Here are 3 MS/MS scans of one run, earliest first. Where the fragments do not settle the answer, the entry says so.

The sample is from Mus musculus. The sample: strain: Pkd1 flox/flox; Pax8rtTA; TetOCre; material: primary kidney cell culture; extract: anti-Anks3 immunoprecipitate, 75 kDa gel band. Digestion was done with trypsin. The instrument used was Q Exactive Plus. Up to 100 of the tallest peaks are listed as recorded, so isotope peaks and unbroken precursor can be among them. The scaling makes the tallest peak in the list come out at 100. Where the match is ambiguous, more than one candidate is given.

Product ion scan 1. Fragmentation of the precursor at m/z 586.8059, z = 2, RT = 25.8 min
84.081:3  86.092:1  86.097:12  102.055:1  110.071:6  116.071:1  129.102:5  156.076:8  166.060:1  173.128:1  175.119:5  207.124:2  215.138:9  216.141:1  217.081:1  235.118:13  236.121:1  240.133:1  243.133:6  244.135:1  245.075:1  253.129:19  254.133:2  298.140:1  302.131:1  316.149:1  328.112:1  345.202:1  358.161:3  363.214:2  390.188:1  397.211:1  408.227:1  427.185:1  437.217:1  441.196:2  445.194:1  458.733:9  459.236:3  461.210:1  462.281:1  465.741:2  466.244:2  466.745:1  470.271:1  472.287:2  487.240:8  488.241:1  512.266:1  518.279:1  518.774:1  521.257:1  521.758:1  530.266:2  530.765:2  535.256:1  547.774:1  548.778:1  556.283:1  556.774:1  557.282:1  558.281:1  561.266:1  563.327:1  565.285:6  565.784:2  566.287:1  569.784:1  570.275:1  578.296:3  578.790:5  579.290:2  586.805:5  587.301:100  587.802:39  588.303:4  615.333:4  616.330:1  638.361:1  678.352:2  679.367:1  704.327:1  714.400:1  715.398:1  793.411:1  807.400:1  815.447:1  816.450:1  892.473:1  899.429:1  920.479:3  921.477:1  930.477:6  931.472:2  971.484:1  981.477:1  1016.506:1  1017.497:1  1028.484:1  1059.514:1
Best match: LEDTVKPHPH (very high, 99%)
Measured neutral mass: 1171.597 Da
Explained peaks:
156.076 y1 +H
253.129 y2 +P
390.188 y3 +H
487.240 y4 +P
615.333 y5 +K
714.400 y6 +V
815.447 y7 +T
408.227 y7++
930.477 y8 +D
465.741 y8++
1059.514 y9 +E
530.266 y9++
243.133 b2 +LE
358.161 b3 +D
558.281 b5 +TV
920.479 b8 +KPH
235.118 y2-H2O
521.257 y9-H2O++
441.196 b4-H2O
215.138 a2
578.296 parent-NH3++
586.805 parent++
217.081 DT internal
245.075 ED internal
298.140 DTV-H2O internal
316.149 DTV internal
363.214 KPH internal
445.194 EDTV internal
462.281 VKPH internal
84.081 immonium K-NH3
86.097 immonium L/I
102.055 immonium E
110.071 immonium H
216.141 a2 13C
236.121 y2-H2O 13C
244.135 b2 13C
254.133 y2 13C
466.244 y8++ 13C
466.745 y8++ 13C2
488.241 y4 13C
521.758 y9-H2O++ 13C
530.765 y9++ 13C
715.398 y6 13C
816.450 y7 13C
921.477 b8 13C
931.472 y8 13C

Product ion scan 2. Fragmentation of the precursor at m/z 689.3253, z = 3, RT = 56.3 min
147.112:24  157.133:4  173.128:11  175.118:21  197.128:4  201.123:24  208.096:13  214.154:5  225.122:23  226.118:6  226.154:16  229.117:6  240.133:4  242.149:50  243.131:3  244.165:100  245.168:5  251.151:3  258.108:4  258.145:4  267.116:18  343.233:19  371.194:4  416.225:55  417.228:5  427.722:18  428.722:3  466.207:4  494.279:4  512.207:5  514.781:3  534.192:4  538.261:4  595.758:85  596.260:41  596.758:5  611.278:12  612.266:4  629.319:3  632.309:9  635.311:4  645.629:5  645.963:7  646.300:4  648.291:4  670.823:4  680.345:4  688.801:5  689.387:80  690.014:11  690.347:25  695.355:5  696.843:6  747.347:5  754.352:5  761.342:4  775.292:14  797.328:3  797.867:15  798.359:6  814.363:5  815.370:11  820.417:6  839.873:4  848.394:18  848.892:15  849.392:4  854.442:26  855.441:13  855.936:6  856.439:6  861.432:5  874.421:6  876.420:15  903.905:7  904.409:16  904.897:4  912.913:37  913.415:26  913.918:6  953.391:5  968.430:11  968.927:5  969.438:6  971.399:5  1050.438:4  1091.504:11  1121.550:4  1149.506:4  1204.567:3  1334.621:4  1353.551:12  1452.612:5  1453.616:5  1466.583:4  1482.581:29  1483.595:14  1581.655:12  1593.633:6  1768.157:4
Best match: LQETSDTSLSQPQNGDVPK, carrying a sodium ion in place of a proton (+21.982 Da) at an undetermined site (high, 90%)
Measured neutral mass: 2064.954 Da
Explained peaks:
147.112 y1 +K
244.165 y2 +P
343.233 y3 +V
258.145 y5++ +GD
629.319 y6 +N
854.442 y8 +PQ
427.722 y8++
754.352 y14++
797.867 y15++ +S
848.394 y16++ +T
912.913 y17++ +E
242.149 b2 +LQ
371.194 b3 +E
797.328 b7
226.154 y2-H2O
839.873 y16-NH3++
903.905 y17-H2O++
904.409 y17-NH3++
968.430 y18-NH3++
225.122 b2-NH3
214.154 a2
512.207 PQNGD internal
611.278 PQNGDV internal
245.168 y2 13C
848.892 y16++ 13C
849.392 y16++ 13C2
855.441 y8 13C
856.439 y8 13C2
913.415 y17++ 13C
913.918 y17++ 13C2
968.927 y18-NH3++ 13C

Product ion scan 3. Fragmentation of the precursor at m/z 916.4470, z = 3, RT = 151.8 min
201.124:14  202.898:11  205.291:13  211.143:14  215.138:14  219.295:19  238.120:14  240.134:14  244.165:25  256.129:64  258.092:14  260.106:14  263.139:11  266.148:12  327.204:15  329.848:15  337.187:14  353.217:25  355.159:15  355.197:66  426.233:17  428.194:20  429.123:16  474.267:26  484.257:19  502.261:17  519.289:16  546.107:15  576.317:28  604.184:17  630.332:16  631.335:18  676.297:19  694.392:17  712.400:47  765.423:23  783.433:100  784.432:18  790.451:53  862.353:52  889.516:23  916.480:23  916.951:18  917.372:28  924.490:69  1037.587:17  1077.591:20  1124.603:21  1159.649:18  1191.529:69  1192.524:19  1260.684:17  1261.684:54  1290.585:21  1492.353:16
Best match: AMGISVPSPIVGNSFVDLTGEC[Carbamidomethyl]E[Methyl]EPK (very low, 30%); AMGISVPSPIVGNSFVDLTGEC[Carbamidomethyl]EE[Methyl]PK (very low, 5%)
The site of the modification is ambiguous.
Measured neutral mass: 2746.319 Da
Explained peaks (best match):
244.165 y2 +PK
676.297 y5 +C[Carbamidomethyl]E[Methyl]E
862.353 y7 +GE
1191.529 y10 +DLT
1290.585 y11 +V
260.106 b3 +AMG
355.197 y3-H2O
1192.524 y10 13C